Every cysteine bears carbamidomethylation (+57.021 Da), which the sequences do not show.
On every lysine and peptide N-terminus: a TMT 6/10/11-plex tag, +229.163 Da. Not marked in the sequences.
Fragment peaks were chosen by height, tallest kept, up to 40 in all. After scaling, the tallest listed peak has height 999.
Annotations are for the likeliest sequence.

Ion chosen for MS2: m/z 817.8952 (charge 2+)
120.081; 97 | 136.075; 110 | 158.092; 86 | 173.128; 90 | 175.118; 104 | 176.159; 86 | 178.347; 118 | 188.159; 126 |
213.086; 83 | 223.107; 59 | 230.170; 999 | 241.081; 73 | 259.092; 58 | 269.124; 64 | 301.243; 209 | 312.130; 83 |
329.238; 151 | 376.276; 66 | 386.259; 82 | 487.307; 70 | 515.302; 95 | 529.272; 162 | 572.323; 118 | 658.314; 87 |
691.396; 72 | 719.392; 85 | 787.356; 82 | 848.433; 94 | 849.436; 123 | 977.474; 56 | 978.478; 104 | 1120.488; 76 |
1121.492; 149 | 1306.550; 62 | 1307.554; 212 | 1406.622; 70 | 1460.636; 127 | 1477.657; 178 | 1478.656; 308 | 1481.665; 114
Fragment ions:
230.17,cleaved tag
301.24,a1
529.27,y5
329.24,b1
572.32,b4
175.12,y1
120.08,immonium F
515.30,b3
848.43,b6
658.31,y6
158.09,y1-NH3
719.39,b5
312.13,y3-NH3
386.26,b2
787.36,y7
1120.49,y10
691.40,a5
487.31,a3
1306.55,y12
977.47,b7
Putative IDs:
1) VGEGFEEETVD[Dehydrated]GR 85%
Theoretical neutral mass: 1633.7787 Da
Backbone bonds with an ion: 9 of 12
Measured neutral mass: 1633.776 Da

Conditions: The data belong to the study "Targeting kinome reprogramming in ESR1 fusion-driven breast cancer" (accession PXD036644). Species in the dataset: Homo sapiens and Mus musculus. Sample details: material: patient-derived xenograft tumor; clinical group: ER-positive breast cancer; fraction: 04. Protein digestion was performed with trypsin. Acquisition details: instrument LTQ Orbitrap, fragmentation HCD.